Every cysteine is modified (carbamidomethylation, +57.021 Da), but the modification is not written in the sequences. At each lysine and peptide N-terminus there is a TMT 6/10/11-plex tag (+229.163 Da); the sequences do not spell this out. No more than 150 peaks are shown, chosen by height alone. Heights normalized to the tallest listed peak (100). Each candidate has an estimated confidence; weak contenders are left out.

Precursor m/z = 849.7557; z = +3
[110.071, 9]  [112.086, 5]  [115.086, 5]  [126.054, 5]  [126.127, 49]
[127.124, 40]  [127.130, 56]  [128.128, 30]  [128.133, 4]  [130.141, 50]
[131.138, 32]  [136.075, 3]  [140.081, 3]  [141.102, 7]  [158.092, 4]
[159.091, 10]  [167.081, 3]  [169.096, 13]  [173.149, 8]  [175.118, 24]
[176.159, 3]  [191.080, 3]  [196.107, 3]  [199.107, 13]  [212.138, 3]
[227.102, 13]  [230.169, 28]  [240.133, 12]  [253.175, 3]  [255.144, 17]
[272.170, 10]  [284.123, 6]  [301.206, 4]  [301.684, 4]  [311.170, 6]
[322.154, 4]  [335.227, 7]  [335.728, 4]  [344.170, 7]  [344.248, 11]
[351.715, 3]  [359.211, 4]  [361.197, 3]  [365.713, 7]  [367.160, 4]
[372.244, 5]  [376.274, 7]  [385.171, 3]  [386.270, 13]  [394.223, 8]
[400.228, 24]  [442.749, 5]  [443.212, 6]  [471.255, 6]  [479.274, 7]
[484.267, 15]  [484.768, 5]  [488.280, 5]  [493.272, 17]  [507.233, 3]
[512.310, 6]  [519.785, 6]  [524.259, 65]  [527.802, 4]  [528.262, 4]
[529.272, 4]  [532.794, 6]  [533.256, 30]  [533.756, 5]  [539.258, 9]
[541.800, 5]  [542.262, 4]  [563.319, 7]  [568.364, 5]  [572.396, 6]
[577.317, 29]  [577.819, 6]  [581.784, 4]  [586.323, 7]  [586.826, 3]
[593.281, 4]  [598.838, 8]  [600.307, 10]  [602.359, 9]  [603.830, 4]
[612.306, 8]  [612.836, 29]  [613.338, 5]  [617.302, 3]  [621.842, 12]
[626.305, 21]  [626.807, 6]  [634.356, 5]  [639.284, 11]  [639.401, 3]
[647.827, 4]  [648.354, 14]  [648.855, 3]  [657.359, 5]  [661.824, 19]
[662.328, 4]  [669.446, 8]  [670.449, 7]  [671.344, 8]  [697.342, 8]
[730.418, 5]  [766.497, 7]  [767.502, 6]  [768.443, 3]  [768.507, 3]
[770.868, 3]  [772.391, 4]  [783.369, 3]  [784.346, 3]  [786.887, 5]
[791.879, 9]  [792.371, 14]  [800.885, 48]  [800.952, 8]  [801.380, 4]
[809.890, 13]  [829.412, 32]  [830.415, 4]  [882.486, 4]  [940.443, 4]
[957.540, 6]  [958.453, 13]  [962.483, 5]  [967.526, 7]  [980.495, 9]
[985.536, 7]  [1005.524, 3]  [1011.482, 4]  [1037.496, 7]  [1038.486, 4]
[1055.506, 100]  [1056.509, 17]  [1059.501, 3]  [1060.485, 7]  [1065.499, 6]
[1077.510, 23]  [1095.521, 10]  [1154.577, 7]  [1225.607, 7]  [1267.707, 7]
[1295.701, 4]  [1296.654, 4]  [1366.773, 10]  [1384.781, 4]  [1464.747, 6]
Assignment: RFS(+79.97)QGPTPAAAVPEGTAAEGAPR
Confidence: confident, 99%
Modified residues: phosphorylation on S3 | Molecular formula: C104[13C]4H173N31[15N]O37P | Precursor error: -1.1 ppm | Backbone bonds with an ion: 16 of 22 | Organism: Homo sapiens | Measured neutral mass: 2546.245 Da
Peak annotations:
y(11) 1055.506
reporter ion 127.130
reporter ion 130.141
reporter ion 126.127
reporter ion 127.124
reporter ion 131.138
y(9) 829.412
reporter ion 128.128
b(7)-H2O²⁺ 533.256
b(9)-H3PO4²⁺ 577.317
b(10)-H3PO4²⁺ 612.836
cleaved tag 230.169
y(1) 175.118
y(4) 400.228
b(9)²⁺ 626.305
b(10)²⁺ 661.824
y(2)-NH3 255.144
b(7)-H3PO4²⁺ 493.272
y(11) isotope 1056.509
b(11)-H3PO4²⁺ 648.354
y(10) 958.453
int PT 199.107
int PE 227.102
b(1) 386.270
int PA 169.096
int PAA 240.133
y(6) 600.307
y(2) 272.170
b(3)-H3PO4 602.359
b(11)²⁺ 697.342
b(5)-H3PO4²⁺ 394.223
y(7) 671.344
int PA-CO 141.102
b(7)-H3PO4 985.536
b(4)-H3PO4²⁺ 365.713
y(11)-H2O 1037.496
y(13) 1225.607
y(12) 1154.577
b(5)²⁺ 443.212
b(9)-H3PO4²⁺ isotope 577.819
int PEG 284.123
b(9)²⁺ isotope 626.807
y(16) 1464.747
int PAAA 311.170
b(7)-H2O 1065.499
b(10)-H3PO4²⁺ isotope 613.338
b(13)-NH3²⁺ 786.887
b(7)-H2O²⁺ isotope 533.756
R-NH3 immonium 112.086
b(8)-H3PO4²⁺ 541.800
b(6)-H3PO4²⁺ 442.749
b(4)-H3PO4 730.418
y(14) 1296.654
y(1)-NH3 158.092
b(11)-H3PO4 1295.701
y(9) isotope 830.415
y(11)-NH3 1038.486
b(7)²⁺ 542.262
y(8) 772.391
b(3)-H3PO4²⁺ 301.684
y(11)²⁺ 528.262
b(10)²⁺ isotope 662.328
reporter ion 128.133
y(5) 529.272
y(10)-H2O 940.443
b(8)-H2O²⁺ 581.784
b(11)-H3PO4²⁺ isotope 648.855
int PEGT 385.171
b(9)-H2O²⁺ 617.302

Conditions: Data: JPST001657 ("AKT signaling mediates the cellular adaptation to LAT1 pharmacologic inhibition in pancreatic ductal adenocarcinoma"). The sample was obtained from Homo sapiens. Digestion protease: trypsin. The data come from Q Exactive.